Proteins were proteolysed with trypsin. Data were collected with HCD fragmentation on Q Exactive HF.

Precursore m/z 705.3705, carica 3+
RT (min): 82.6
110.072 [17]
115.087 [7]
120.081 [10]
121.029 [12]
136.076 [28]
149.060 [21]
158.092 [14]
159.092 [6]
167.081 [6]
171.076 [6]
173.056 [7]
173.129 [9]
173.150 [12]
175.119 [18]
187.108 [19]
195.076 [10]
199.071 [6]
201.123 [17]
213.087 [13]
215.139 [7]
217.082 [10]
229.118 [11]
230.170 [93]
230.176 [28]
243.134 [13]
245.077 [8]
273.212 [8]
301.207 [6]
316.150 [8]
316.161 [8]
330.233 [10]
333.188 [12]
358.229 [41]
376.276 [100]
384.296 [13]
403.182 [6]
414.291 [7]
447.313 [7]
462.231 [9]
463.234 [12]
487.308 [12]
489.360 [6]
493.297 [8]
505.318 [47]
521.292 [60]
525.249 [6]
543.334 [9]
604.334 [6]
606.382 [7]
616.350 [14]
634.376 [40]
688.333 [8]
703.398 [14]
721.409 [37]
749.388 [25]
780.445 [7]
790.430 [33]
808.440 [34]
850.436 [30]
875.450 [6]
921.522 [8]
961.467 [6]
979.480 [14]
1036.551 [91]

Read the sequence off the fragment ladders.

The precursor m/z of 705.3705 at charge 3+ translates to a neutral mass of 2113.090 Da.

Beginning at water plus a proton (19.018), read the y ions from the C-terminus:
y1 376.276: +357.258 = K(+229.16)
y2 505.318: +129.042 = E
y4 749.388: +244.070 = possibly D + E, or M(+15.99) + P (order not shown)
y5 850.436: +101.048 = T
y6 979.480: +129.044 = E
Gap from the last y ion to MH+: 1134.62 = an unread stretch

b ladder (N-terminus first), start = proton (1.007):
b1 358.229: +357.222 = Q with the terminal +229.16
b2 521.292: +163.063 = Y
b3 634.376: +113.084 = L/I
b4 721.409: +87.033 = S
b5 808.440: +87.031 = S
b6 921.522: +113.082 = L/I
b7 1036.551: +115.029 = D

Across the two ladders, b 1036.551 to the complement of y 979.480: 99.07 = V

The steps fix (tmt)-QYLSSLDVET(244.070 Da)EK(tmt), where a mass stands for residues that they leave open. Each L may be isoleucine.

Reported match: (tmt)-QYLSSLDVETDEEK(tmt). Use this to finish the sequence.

Gap 244.070 -> DE (244.070)
Calculated mass 2113.083 Da; observed 2113.090 Da.

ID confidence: high
Assignments:
- y1, 376.276
- tag ion, 230.170
- b7, 1036.551
- b2, 521.292
- y2, 505.318
- b1, 358.229
- b3, 634.376
- b4, 721.409
- b5, 808.440
- b5-H2O, 790.430
- y5, 850.436
- immonium Y, 136.076
- y4, 749.388
- internal LS, 201.123
- y3-H2O, 616.350
- y6, 979.480
- b4-H2O, 703.398
- y2-H2O, 487.308
- internal LD, 229.118
- internal TD, 217.082
- a1, 330.233
- internal LS-CO, 173.129
- internal SLD, 316.150
- a2, 493.297
- b6, 921.522
- internal DE, 245.077
- a3, 606.382
- a5, 780.445
- internal TD-H2O, 199.071
- internal SSLD, 403.182
- y6-H2O, 961.467